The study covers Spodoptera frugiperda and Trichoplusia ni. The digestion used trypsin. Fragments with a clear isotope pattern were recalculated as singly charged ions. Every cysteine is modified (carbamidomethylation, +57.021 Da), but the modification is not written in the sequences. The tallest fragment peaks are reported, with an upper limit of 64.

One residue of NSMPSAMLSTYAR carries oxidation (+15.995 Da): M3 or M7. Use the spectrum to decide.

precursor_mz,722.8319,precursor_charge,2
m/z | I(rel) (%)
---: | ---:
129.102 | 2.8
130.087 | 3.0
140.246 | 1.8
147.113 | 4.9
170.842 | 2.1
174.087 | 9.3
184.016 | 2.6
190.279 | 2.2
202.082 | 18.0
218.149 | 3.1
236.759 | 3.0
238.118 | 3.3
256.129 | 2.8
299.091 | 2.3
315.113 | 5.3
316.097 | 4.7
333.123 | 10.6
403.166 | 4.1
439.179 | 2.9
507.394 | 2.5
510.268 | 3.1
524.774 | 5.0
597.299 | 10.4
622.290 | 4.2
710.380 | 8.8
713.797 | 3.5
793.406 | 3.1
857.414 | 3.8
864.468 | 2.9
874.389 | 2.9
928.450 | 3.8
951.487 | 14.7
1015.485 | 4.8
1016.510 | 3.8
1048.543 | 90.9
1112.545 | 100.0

Agreement with b3 at 333.123, y9 at 1015.485 and y10 at 1112.545 is found for M7 but not for M3. The modification is on M7: NSMPSAM[+15.9949]LSTYAR.

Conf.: 99%
Interpreted peaks:
a2	174.087
b2	202.082
int. PSA-H2O	238.118
int. PSA	256.129
b3-H2O	315.113
b3-NH3	316.097
b3	333.123
int. SMPS	403.166
y4	510.268
y5	597.299
y11^2+	622.290
y6	710.380
y7	857.414
y8	928.450
y9-CH4SO	951.487
y9	1015.485
y10-CH4SO	1048.543
y10	1112.545